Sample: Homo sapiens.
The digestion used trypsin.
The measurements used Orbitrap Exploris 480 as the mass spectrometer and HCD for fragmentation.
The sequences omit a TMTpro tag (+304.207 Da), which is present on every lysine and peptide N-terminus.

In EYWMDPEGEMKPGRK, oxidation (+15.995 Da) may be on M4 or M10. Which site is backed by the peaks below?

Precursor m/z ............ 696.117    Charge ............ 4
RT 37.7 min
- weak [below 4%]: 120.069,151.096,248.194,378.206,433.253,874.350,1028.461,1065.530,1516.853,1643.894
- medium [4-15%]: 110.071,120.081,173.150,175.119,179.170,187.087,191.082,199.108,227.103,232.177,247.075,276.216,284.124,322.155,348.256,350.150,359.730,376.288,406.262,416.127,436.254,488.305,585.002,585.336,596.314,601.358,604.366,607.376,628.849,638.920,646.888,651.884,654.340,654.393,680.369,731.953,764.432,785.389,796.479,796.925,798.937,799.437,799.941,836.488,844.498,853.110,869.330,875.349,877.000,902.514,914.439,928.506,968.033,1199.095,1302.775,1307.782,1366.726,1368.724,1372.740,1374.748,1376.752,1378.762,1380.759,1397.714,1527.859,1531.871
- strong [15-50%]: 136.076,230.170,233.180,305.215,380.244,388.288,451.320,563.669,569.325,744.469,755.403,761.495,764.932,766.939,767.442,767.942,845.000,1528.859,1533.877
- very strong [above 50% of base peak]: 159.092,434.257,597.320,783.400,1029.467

The site is M10, and the peptide is written EYWMDPEGEM[Oxidation]KPGRK. Looking at y(10) 3+ at 585.002, b(4) at 914.439 and b(5) at 1029.467, the match is with M10, not with M4.

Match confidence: 0.99
Identified fragments: 597.320 b(2), 159.092 imm. W, 1029.467 b(5), 434.257 b(1), 783.400 b(3), 845.000 y(10)-CH4SO 2+, 305.215 cleaved tag, 136.076 imm. Y, 755.403 a(3), 761.495 y(4), 451.320 y(1), 569.325 a(2), 744.469 y(4)-NH3, 585.336 y(10) 3+ isotope, 914.439 b(4), 406.262 a(1), 350.150 int YW, 585.002 y(10) 3+, 877.000 y(10) 2+, 322.155 int YW-CO, 227.103 int PE, 199.108 int PE-CO, 247.075 int MD, 284.124 int PEG